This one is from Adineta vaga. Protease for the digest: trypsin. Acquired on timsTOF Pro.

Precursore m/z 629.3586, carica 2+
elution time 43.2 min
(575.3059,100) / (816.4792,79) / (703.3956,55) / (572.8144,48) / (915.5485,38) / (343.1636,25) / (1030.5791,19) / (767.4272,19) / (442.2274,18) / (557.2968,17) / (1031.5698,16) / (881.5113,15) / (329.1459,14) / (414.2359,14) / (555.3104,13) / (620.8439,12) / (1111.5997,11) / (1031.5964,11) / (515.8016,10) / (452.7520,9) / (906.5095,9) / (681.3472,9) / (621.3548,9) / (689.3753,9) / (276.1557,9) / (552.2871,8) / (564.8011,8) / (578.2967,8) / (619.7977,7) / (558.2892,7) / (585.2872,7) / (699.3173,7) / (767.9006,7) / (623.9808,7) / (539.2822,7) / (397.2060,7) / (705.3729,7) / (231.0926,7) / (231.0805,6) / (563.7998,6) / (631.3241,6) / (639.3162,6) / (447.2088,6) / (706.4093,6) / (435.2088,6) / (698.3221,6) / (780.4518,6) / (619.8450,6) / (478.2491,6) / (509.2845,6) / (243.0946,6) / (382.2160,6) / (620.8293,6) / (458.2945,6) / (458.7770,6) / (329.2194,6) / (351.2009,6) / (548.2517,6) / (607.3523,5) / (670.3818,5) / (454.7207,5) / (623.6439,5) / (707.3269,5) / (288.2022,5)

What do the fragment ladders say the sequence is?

The neutral mass is 1256.703 Da for the 2+ precursor at m/z 629.3586.

y series, read from the C-terminus, beginning at water plus a proton (19.018):
y2 276.1557: +257.1379 = possibly E + K, or R + T
y4 478.2491: +202.0934 = possibly A + M, or T + T
y5 575.3059: +97.0568 = P
y6 703.3956: +128.0897 = K
y7 816.4792: +113.0836 = L/I
y8 915.5485: +99.0693 = V
y9 1030.5791: +115.0306 = D
From the last y ion to the whole peptide (MH+): 227.13 = possibly A + R, or L/I + N, or Q + V

b ions in order from the N-terminus, measured from a proton (1.007):
b? 343.1636: +342.1563 = a gap of unknown composition
b? 442.2274: +99.0638 = V
b? 555.3104: +113.0830 = L/I
b? 780.4518: +225.1414 = possibly K + P
b? 881.5113: +101.0595 = T
b? 1111.5997: +230.0884 = possibly E + T
Spacing between the final b ion and MH+ minus water: 128.10 = K

Across the two ladders, b 881.5113 to the complement of y 276.1557: 101.05 = T
Across the two ladders, b 1111.5997 to the complement of y 276.1557: 129.04 = E

Putting the steps together: {227.13}DVLKPTTEK. This is not a full sequence. L is written for L/I.

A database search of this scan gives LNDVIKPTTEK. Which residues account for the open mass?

227.13: LN, 227.127 by calculation
Total: 1256.698 Da calculated, 1256.703 Da from the precursor.

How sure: confident, 99%
Peak annotations:
y5+: 575.3059
y7+: 816.4792
y6+: 703.3956
y10++: 572.8144
y8+: 915.5485
b3+: 343.1636
y9+: 1030.5791
b4+: 442.2274
y5-H2O+: 557.2968
b8+: 881.5113
NDV internal: 329.1459
a4+: 414.2359
b5+: 555.3104
p-NH3++: 620.8439
b10+: 1111.5997
y9++: 515.8016
y2+: 276.1557
y10-H2O++: 563.7998
b7+: 780.4518
y4+: 478.2491
b7-NH3++: 382.2160